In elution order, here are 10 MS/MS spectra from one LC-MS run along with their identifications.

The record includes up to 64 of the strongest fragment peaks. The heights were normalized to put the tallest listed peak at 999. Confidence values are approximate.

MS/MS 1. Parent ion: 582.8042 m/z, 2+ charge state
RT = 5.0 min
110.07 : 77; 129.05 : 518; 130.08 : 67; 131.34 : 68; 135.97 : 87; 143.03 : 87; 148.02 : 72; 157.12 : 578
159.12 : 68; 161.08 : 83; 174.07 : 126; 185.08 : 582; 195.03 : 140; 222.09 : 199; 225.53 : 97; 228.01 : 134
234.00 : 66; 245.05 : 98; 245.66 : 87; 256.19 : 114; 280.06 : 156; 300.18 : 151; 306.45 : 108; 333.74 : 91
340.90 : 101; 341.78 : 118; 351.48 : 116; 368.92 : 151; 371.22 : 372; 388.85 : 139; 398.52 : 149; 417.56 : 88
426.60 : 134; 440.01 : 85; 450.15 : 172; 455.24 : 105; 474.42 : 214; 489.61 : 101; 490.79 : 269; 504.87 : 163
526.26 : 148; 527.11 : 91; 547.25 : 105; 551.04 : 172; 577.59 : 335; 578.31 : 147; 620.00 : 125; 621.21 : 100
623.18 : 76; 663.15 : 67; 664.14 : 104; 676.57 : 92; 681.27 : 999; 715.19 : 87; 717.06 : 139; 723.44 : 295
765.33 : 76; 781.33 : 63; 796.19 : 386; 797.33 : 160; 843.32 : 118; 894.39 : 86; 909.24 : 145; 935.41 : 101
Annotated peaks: 110.07 = immonium H, 129.05 = y1-H2O, 157.12 = a2, 185.08 = b2, 228.01 = a3, 256.19 = b3, 340.90 = y3 or y6 2+, 368.92 = b4, 398.52 = y7 2+, 455.24 = y4 or y8 2+, 490.79 = y9 2+, 526.26 = y10 2+, 663.15 = y6-H2O, 664.14 = y6-NH3, 681.27 = y6, 796.19 = y7, 797.33 = y7 iso1, 909.24 = y8
Best candidate: IAALDPENHGK
Reliability: secure
Competing matches: none
Calculated monoisotopic mass: 1163.5935 Da; Precursor error: +0.3 ppm; Cleavages seen: 5 of 10; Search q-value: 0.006

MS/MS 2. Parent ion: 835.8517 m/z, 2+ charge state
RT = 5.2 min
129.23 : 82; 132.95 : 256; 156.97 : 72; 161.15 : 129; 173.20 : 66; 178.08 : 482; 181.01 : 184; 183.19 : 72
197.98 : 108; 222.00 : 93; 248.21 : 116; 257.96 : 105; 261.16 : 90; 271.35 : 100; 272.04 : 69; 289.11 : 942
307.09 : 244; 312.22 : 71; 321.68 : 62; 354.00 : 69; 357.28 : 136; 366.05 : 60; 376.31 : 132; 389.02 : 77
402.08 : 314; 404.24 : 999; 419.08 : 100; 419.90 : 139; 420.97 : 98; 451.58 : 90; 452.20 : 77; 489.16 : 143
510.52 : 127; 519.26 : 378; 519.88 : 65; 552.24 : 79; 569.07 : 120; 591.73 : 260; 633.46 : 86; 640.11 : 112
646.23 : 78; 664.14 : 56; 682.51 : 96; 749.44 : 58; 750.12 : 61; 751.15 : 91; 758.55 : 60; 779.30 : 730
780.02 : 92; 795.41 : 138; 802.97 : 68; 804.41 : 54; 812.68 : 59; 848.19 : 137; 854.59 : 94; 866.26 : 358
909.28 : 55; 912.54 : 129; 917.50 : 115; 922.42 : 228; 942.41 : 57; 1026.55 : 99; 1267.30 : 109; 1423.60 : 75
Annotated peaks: 132.95 = a1, 261.16 = a2, 272.04 = b2-NH3, 289.11 = b2, 307.09 = y2, 402.08 = b3, 404.24 = y3, 489.16 = b4, 519.26 = y4, 591.73 = y9 2+, 749.44 = b6, 909.28 = b7, 922.42 = y7
Best candidate: C[Carbamidomethyl]QLSPYC[Carbamidomethyl]KDDPC[Carbamidomethyl]K
Reliability: secure
Competing matches: none
Calculated monoisotopic mass: 1669.6898 Da; Precursor error: -0.6 ppm; Cleavages seen: 8 of 12; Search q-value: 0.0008

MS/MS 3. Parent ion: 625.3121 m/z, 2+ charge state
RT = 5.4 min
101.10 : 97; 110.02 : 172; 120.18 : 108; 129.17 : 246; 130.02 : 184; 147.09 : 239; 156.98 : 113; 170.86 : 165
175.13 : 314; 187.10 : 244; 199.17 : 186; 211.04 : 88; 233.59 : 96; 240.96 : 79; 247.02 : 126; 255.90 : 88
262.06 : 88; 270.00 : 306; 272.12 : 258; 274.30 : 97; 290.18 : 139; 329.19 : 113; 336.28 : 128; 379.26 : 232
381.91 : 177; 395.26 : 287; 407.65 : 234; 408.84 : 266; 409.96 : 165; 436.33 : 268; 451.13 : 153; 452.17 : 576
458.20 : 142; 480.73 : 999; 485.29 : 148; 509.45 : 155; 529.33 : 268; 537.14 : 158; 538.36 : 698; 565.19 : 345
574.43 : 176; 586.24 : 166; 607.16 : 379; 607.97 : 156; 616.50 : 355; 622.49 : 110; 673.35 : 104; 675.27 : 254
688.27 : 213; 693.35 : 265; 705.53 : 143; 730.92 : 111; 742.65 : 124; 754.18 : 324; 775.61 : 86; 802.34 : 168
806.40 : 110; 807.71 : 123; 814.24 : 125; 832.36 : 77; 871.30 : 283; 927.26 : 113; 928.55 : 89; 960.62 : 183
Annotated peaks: 120.18 = immonium F, 129.17 = y1-H2O, 147.09 = y1 or a2, 156.98 = b2-H2O, 175.13 = b2, 262.06 = y2 or a3, 272.12 = b3-H2O, 290.18 = b3, 329.19 = b4-H2O, 452.17 = y7 2+, 480.73 = y8 2+, 538.36 = y9 2+, 565.19 = y4, 616.50 = prec-H2O 2+, 693.35 = y5, 806.40 = y6, 960.62 = y8
Best candidate: SSDGPIQRFDK
Reliability: secure
Competing matches: none
Calculated monoisotopic mass: 1248.6099 Da; Precursor error: -0.2 ppm; Cleavages seen: 6 of 10; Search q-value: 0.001

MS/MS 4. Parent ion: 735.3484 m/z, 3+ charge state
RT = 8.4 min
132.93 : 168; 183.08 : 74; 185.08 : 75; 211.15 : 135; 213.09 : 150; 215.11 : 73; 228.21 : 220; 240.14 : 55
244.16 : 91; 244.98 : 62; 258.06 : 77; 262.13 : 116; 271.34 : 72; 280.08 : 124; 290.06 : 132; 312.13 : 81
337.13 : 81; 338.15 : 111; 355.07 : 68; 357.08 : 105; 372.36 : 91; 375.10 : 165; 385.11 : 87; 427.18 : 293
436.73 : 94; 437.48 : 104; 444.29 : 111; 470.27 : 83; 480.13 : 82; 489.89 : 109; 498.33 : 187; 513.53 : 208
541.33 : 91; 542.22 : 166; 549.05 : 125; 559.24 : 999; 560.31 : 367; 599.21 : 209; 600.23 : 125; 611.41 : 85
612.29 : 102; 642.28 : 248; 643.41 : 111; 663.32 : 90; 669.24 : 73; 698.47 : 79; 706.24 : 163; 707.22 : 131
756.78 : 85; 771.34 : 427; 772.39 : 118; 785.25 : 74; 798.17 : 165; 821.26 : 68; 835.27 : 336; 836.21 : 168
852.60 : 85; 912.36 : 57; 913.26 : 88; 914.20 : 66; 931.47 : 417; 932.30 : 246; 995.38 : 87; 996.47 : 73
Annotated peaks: 262.13 = y2, 280.08 = y5 2+, 357.08 = b3, 375.10 = y3, 498.33 = y8 2+, 542.22 = y5-NH3, 559.24 = y5, 560.31 = y5 iso1, 599.21 = b5, 706.24 = y6, 835.27 = y7, 836.21 = y7 iso1, 995.38 = y8
Best candidate: LNEKNPDVDAIC[Carbamidomethyl]EM[Oxidation]PSLSR
Reliability: secure
Competing matches: none
Calculated monoisotopic mass: 2203.0249 Da; Precursor error: -0.7 ppm; Cleavages seen: 8 of 18; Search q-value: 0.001

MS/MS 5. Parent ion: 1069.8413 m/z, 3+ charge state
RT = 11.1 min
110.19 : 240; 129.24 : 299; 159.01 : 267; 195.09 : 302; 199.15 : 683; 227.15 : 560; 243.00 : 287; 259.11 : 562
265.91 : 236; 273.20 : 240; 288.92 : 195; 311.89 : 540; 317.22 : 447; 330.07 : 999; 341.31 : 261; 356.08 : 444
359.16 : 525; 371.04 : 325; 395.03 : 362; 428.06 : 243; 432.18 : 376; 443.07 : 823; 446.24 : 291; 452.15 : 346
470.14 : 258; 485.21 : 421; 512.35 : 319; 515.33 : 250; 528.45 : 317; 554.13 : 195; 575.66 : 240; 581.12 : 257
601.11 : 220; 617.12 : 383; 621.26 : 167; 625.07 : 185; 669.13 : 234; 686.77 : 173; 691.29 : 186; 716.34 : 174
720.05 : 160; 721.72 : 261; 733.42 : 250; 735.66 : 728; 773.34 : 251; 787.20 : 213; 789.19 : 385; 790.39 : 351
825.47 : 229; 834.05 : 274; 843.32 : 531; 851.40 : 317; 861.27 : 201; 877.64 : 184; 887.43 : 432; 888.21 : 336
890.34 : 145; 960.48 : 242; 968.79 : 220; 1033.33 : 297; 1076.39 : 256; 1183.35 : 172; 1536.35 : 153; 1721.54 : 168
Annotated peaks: 110.19 = immonium H, 159.01 = immonium W, 199.15 = a2, 227.15 = b2, 317.22 = y3, 356.08 = b3, 446.24 = y4, 485.21 = b4, 716.34 = y7-NH3, 733.42 = y7, 789.19 = y22 3+, 825.47 = b7-H2O, 843.32 = b7, 1033.33 = y9, 1183.35 = y22 2+
Best candidate: LIEEAWTPPAEGEHSLEGEVHYSAEEAVK
Reliability: probable
Competing matches: none
Calculated monoisotopic mass: 3206.5044 Da; Precursor error: -0.7 ppm; Cleavages seen: 8 of 28; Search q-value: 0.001

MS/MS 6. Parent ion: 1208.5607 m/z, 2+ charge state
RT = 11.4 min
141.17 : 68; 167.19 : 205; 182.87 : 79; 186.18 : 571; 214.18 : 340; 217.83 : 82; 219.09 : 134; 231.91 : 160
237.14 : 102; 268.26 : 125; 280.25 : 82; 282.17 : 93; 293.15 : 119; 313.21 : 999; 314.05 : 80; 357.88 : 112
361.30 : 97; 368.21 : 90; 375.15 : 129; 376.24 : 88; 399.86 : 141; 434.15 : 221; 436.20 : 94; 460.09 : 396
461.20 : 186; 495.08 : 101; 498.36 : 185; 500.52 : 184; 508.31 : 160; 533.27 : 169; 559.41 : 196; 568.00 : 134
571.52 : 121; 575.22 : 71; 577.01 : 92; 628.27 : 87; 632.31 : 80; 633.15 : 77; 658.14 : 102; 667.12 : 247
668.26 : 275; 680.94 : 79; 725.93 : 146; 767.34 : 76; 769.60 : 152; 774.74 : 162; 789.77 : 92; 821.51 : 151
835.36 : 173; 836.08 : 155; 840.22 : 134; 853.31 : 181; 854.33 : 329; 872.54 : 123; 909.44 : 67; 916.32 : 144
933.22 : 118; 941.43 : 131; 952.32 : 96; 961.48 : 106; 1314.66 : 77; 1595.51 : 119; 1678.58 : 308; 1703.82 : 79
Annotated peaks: 186.18 = a2, 214.18 = b2, 313.21 = b3, 436.20 = y3, 460.09 = b4, 559.41 = b5, 658.14 = y11 2+, 667.12 = y5, 821.51 = b7, 835.36 = y7-H2O, 853.31 = y7, 952.32 = y8, 1314.66 = y11, 1595.51 = y14
Best candidate: NVVFVDM[Oxidation]GHSAYQVSVC[Carbamidomethyl]AFNR
Reliability: secure
Competing matches: none
Calculated monoisotopic mass: 2415.1100 Da; Precursor error: -1.3 ppm; Cleavages seen: 10 of 20; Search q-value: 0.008

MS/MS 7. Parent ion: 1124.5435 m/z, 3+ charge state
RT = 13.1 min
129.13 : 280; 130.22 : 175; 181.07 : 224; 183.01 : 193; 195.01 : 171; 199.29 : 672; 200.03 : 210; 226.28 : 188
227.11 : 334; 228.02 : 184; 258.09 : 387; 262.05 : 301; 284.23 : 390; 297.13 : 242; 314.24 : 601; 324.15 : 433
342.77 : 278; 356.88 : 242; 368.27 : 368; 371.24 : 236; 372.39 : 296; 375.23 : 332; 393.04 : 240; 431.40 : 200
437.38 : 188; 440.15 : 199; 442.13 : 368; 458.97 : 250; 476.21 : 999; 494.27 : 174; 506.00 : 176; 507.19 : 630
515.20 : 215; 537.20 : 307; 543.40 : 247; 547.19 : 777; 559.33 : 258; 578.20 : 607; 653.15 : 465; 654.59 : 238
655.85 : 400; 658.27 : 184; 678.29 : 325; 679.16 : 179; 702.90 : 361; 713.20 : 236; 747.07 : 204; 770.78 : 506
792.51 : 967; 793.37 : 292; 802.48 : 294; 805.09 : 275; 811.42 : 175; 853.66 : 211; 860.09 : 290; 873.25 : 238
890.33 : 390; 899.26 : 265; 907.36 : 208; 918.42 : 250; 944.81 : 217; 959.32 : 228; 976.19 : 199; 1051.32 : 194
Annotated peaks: 129.13 = y1-H2O, 199.29 = a2, 227.11 = b2, 314.24 = b3, 375.23 = y3, 476.21 = y4, 547.19 = y5, 678.29 = y6, 679.16 = y6 iso1, 770.78 = b15 2+, 792.51 = y7, 793.37 = y7 iso1, 907.36 = y8
Best candidate: LLSAVSATKDDEPDPLILEENDVDNMATNNK
Reliability: probable
Competing matches: none
Calculated monoisotopic mass: 3370.6086 Da; Precursor error: +0.0 ppm; Cleavages seen: 9 of 30; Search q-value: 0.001

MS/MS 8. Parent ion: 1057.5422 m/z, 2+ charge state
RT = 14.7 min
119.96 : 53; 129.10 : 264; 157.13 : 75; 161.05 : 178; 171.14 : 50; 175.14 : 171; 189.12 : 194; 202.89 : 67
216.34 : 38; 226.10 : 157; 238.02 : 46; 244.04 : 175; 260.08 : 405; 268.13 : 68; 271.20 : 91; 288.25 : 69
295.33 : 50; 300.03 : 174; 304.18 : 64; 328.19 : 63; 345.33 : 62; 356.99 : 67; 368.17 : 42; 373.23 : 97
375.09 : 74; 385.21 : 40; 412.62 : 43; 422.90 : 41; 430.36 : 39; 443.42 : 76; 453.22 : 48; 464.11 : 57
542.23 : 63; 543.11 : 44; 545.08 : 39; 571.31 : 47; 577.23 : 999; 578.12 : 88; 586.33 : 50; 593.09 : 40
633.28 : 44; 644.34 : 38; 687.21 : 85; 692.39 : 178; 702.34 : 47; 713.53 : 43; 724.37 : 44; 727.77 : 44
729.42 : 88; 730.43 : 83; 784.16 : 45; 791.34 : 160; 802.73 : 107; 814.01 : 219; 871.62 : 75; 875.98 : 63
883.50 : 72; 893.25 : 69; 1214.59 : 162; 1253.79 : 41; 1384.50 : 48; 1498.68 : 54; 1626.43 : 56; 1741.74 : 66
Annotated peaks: 119.96 = immonium F, 157.13 = y1-H2O, 161.05 = a2, 171.14 = b2-H2O, 175.14 = y1, 189.12 = b2, 260.08 = b3, 271.20 = y2-NH3, 288.25 = y2, 345.33 = a4, 373.23 = b4, 577.23 = y5, 578.12 = y5 iso1, 692.39 = y6, 702.34 = a7, 791.34 = y7, 814.01 = y14 2+, 871.62 = y15 2+, 883.50 = b9-NH3, 1214.59 = y10, 1498.68 = y13
Best candidate: GMAIDKNGLIYFVDGTMIR
Reliability: secure
Competing matches: none
Calculated monoisotopic mass: 2113.0700 Da; Precursor error: -0.1 ppm; Cleavages seen: 11 of 18; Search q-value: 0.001

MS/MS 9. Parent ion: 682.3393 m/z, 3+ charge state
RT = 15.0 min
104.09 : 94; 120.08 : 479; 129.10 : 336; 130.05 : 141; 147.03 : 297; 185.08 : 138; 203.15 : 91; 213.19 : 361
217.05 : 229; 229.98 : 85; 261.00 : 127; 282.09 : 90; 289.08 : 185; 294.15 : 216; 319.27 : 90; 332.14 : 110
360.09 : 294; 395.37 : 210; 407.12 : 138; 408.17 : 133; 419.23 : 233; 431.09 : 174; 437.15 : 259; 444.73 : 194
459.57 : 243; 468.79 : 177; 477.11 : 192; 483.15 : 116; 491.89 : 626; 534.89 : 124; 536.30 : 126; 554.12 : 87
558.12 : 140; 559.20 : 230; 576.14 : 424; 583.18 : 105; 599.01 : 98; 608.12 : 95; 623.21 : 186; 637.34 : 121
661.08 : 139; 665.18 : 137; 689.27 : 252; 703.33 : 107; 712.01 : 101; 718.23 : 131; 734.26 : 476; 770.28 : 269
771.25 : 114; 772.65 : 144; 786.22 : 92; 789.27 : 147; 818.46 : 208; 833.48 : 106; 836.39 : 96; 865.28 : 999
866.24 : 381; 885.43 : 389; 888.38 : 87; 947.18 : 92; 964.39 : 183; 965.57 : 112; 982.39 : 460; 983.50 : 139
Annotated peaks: 104.09 = immonium M, 120.08 = immonium F, 129.10 = y1-H2O, 147.03 = y1, 294.15 = y2, 407.12 = y3, 491.89 = y8 2+, 536.30 = y4, 623.21 = y5, 712.01 = b13 2+ or y12-H2O 2+, 734.26 = b7, 770.28 = y6, 771.25 = y6 iso1, 865.28 = b8, 866.24 = b8 iso1, 885.43 = y7, 964.39 = b9, 965.57 = b9 iso1, 982.39 = y8, 983.50 = y8 iso1
Best candidate: FGSNKAEMVVPDFSELFK
Reliability: secure
Competing matches: none
Calculated monoisotopic mass: 2043.9976 Da; Precursor error: -0.7 ppm; Cleavages seen: 11 of 17; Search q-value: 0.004

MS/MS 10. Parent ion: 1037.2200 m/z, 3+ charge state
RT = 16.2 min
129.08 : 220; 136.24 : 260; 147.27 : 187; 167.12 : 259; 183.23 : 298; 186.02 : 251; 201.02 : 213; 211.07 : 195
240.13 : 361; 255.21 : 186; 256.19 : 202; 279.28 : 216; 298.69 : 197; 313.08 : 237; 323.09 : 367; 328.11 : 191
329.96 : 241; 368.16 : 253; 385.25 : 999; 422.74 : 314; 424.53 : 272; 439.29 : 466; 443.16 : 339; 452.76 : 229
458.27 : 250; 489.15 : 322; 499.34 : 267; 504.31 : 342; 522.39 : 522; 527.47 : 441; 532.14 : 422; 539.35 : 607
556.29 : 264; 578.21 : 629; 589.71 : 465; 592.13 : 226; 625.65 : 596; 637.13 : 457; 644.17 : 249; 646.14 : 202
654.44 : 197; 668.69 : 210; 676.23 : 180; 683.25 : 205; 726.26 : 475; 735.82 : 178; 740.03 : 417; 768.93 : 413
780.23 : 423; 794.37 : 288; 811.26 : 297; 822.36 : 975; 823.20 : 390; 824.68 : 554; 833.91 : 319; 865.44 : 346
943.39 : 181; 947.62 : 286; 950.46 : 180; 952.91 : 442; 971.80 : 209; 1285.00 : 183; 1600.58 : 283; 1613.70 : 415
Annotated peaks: 129.08 = b2 2+ or y1-H2O, 328.11 = a3, 532.14 = b10 2+, 589.71 = b11 2+, 625.65 = b12 2+, 637.13 = y5, 668.69 = b13 2+, 740.03 = b7, 768.93 = b15 2+, 822.36 = y7, 823.20 = y7 iso1, 833.91 = b16 2+, 950.46 = b9 or y8, 971.80 = b18 2+
Best candidate: KKVPDATPLLDASSLEYLFAQGQYDLVK
Reliability: probable
Competing matches: none
Calculated monoisotopic mass: 3108.6383 Da; Precursor error: -0.0 ppm; Cleavages seen: 10 of 27; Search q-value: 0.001

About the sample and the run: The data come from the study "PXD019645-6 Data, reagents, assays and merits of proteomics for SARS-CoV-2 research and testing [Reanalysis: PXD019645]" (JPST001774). The data also support Vero E6 genome annotation and spectral libraries for DIA and PRM assays of viral proteins. Cell line lysates digested to peptides, analysed on an Orbitrap Fusion Lumos; includes stable isotope labelled and PRM assays; these runs are reprocessed search results. The peptides come from proteins digested with trypsin. MS instrument: Orbitrap Fusion Lumos. Fragment tolerance: 0.5 m/z.